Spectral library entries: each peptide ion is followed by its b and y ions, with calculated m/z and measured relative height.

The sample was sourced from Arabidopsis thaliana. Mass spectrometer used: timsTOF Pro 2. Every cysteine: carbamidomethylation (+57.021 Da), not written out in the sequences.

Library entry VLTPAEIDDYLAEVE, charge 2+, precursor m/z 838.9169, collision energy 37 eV
314.2074: 72% (b3)
611.3399: 78% (b6)
723.3560: 32% (y6)
724.4240: 38% (b7)
839.4509: 67% (b8)
954.4778: 8% (b9)
1117.5411: 41% (b10)
1230.6252: 100% (b11)
1363.6263: 70% (y12)
1430.7050: 96% (b13)

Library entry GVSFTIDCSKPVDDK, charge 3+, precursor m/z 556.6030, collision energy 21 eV
244.1292: 27% (b3)
262.1397: 82% (y2)
532.2399: 91% (y9²⁺)
639.3057: 37% (y11²⁺)
712.8400: 100% (y12²⁺)
720.3563: 89% (b7)
756.3560: 98% (y13²⁺)
1063.4724: 83% (y9)
1176.5565: 21% (y10)

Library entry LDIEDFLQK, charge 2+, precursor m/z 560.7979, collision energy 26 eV
535.3239: 86% (y4)
650.3508: 100% (y5)
779.3934: 57% (y6)
892.4775: 70% (y7)
1007.5044: 70% (y8)

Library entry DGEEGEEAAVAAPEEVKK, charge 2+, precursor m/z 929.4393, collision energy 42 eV
302.0983: 47% (b3)
431.1409: 52% (b4)
488.1623: 3% (b5)
617.2050: 36% (b6)
632.3614: 19% (y5)
729.4141: 100% (y6)
746.2475: 34% (b7)
800.4512: 40% (y7)
817.2846: 45% (b8)
871.4883: 27% (y8)
888.3218: 27% (b9)
970.5568: 17% (y9)
987.3901: 36% (b10)
1041.5939: 24% (y10)
1058.4272: 39% (b11)
1112.6310: 28% (y11)
1129.4644: 15% (b12)
1241.6736: 46% (y12)

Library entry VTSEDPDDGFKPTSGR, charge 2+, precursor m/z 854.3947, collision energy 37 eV
420.2201: 66% (y4)
517.2729: 66% (y5)
532.2249: 100% (b5)
916.3530: 73% (b9)
964.4847: 26% (y9)
1176.5643: 81% (y11)
1291.5913: 66% (y12)

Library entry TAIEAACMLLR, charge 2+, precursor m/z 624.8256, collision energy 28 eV
286.1761: 100% (b3)
415.2187: 85% (b4)
692.3582: 88% (y5)
763.3953: 59% (y6)
834.4324: 63% (y7)
963.4750: 90% (y8)
1076.5591: 28% (y9)

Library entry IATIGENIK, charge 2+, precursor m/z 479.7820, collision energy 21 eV
286.1761: 76% (b3)
560.3038: 66% (y5)
673.3879: 98% (y6)
774.4356: 100% (y7)
845.4727: 69% (y8)

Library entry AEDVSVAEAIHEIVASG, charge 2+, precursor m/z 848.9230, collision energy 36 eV
316.1139: 100% (b3)
333.1768: 53% (y4)
415.1823: 58% (b4)
446.2609: 36% (y5)
502.2144: 50% (b5)
601.2828: 36% (b6)
672.3199: 99% (b7)
712.3624: 33% (y7)
825.4465: 17% (y8)
872.3996: 59% (b9)
1025.5262: 16% (y10)
1096.5634: 82% (y11)
1195.6317: 36% (y12)
1282.6637: 11% (y13)
1364.6692: 42% (b13)
1463.7377: 59% (b14)

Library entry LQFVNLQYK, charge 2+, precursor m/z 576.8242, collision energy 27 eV
389.2183: 72% (b3)
438.2347: 78% (y3)
602.3297: 35% (b5)
665.3617: 88% (y5)
764.4301: 94% (y6)
911.4985: 100% (y7)